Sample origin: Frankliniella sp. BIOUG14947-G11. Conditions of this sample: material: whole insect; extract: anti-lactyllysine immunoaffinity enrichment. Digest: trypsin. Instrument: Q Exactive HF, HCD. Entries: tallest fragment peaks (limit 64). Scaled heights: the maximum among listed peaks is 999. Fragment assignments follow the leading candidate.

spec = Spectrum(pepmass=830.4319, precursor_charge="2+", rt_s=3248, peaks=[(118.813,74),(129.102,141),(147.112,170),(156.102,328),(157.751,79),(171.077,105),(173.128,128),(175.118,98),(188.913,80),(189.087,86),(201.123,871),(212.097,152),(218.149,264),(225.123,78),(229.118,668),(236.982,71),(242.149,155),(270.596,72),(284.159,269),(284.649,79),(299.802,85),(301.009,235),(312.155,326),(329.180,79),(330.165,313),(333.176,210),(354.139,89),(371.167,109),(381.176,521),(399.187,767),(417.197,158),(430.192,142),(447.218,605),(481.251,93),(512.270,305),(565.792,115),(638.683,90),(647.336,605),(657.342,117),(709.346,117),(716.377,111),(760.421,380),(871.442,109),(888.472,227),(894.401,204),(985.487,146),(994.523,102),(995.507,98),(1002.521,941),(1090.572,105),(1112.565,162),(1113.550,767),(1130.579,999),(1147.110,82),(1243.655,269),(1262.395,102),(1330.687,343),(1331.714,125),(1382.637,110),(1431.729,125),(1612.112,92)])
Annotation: 147.112: y1 +K, 218.149: y2 +A, 333.176: y3 +D, 447.218: y4 +N, 647.336: y5 +K[+72.0211], 760.421: y6 +L, 888.472: y7 +Q, 1002.521: y8 +N, 1130.579: y9 +Q, 565.792: y9^2, 1243.655: y10 +I, 1330.687: y11 +S, 1431.729: y12 +T, 716.377: y12^2, 229.118: b2 +DL, 330.165: b3 +T, 417.197: b4 +S, 129.102: y1-H2O, 430.192: y4-NH3, 871.442: y7-NH3, 985.487: y8-NH3, 1112.565: y9-H2O, 1113.550: y9-NH3, 657.342: y11-NH3^2, 312.155: b3-H2O, 399.187: b4-H2O, 512.270: b5-H2O, 995.507: b9-H2O, 201.123: a2, 171.077: int. TS-H2O, 189.087: int. TS, 242.149: int. IQ, 329.180: int. SIQ, 371.167: int. QNQ
Peptide matches:
#1 DLTSIQNQLK[+72.0211]NDAK (prob. 90%)
Molecular formula: C69H118N20O27; Calculated mass: 1658.8475 Da; Error: +1.0 ppm; Bonds covered: 12 of 13; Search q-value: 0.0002; Protein: Oligomycin sensitivity conferral protein (LOC113204603, A0A6J1S3K7); Position in protein: 56-69; Neutral mass: 1658.849 Da